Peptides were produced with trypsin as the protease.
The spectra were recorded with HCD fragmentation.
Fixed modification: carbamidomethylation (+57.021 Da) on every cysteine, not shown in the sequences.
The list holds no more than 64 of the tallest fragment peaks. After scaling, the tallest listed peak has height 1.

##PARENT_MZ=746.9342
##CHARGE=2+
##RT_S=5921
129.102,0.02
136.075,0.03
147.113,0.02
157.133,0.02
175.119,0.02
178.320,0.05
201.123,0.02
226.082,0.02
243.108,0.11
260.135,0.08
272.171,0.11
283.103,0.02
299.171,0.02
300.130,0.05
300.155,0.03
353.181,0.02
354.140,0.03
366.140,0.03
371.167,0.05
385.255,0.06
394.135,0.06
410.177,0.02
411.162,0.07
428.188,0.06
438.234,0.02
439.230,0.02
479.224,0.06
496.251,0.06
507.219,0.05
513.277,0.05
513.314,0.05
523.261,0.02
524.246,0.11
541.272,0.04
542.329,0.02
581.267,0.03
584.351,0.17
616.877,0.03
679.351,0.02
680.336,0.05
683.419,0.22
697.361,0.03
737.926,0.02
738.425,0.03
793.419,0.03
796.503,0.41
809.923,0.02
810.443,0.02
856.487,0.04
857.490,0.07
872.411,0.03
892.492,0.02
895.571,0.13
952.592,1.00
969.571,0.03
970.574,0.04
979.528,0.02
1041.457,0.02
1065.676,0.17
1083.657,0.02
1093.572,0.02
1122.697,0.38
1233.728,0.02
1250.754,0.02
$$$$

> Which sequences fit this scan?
{"AGNQGIGVIVAQLPR": 0.99}

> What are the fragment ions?
y9 = 952.592 | y7 = 796.503 | y11 = 1122.697 | y6 = 683.419 | y10 = 1065.676 | y5 = 584.351 | y8 = 895.571 | b3 = 243.108 | y2 = 272.171 | b6-17 = 524.246 | b5-17 = 411.162 | b5 = 428.188 | y3 = 385.255 | b8-17 = 680.336 | y4 = 513.314 | internal GNQ = 300.130 | b4 = 371.167 | a6 = 513.277 | b6 = 541.272 | precursor-17^2 = 738.425 | b4-17 = 354.140 | b7-17 = 581.267 | b8 = 697.361 | b9-17 = 793.419 | b8-18 = 679.351 | y12 = 1250.754 | precursor-18^2 = 737.926 | y1 = 175.119 | b3-17 = 226.082 | internal QGI = 299.171 | b6-18 = 523.261 | y12-17 = 1233.728 | b5-18 = 410.177 | b9 = 810.443 | b10-17 = 892.492